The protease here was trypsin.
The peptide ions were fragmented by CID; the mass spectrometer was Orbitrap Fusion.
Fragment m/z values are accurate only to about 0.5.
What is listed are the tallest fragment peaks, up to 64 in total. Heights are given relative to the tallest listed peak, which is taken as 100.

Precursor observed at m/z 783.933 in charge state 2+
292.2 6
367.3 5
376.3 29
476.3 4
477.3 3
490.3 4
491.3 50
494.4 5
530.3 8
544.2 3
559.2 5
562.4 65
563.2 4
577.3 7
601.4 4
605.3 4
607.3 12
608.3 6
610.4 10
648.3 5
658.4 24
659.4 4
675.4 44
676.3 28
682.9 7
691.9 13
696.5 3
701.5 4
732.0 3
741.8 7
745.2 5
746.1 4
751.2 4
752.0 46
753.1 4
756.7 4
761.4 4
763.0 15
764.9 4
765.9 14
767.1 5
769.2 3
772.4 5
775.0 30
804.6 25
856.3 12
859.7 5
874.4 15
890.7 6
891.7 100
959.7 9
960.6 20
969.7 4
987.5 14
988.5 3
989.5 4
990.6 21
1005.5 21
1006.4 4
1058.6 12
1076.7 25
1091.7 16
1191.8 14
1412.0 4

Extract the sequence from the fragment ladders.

Precursor neutral mass is 1565.851 Da (m/z 783.933, charge state 2+).

We read the y series from the C-terminus, starting from water plus a proton (19.018):
y1 376.3: +357.3 = K(+229.16)
y2 491.3: +115.0 = D
y3 562.4: +71.1 = A
y4 675.4: +113.0 = L/I
y5 804.6: +129.2 = E
y6 891.7: +87.1 = S
y7 990.6: +98.9 = V
y8 1091.7: +101.1 = T
Remaining mass between the last y ion and MH+: 475.2 = a gap of unknown composition

Series: b; read from: N-terminus; start: a proton (1.007):
b? 476.3: +475.3 = a gap of unknown composition
b? 577.3: +101.0 = T
b? 1005.5: +428.2 = a gap that may be A + K(+229.16) (this step gives no order)
b? 1076.7: +71.2 = A
b? 1191.8: +115.1 = D
From the final b ion to the whole peptide (MH+ minus water): 357.0 = K(+229.16)

Result: {475.3}TVSELADK(+229.16), incomplete where a mass is shown. Mass does not tell L from I, so L stands for either.

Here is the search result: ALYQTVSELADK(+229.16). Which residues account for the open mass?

ALYQ accounts for the 475.3 gap (calc. 475.243).
Total: 1565.850 Da calculated, 1565.851 Da from the precursor.

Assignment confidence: almost certain
Marked peaks: y(6) at 891.7, y(3) at 562.4, y(2) at 491.3, y(4) at 675.4, p-H2O++ at 775.0, y(1) at 376.3, b(10) at 1076.7, y(5) at 804.6, b(6)-H2O or y(4)-NH3 at 658.4, y(7) at 990.6, b(9) at 1005.5, y(8) at 1091.7, b(8)-H2O or y(6)-NH3 at 874.4, b(9)-H2O at 987.5, b(11) at 1191.8, y(10)++ at 691.9, b(10)-H2O at 1058.6, y(9)++ at 610.4, b(5) at 577.3, b(5)-H2O at 559.2, a(6) at 648.3, y(3) iso1 at 563.2, b(9) iso1 at 1006.4, b(4) at 476.3, y(3)-H2O at 544.2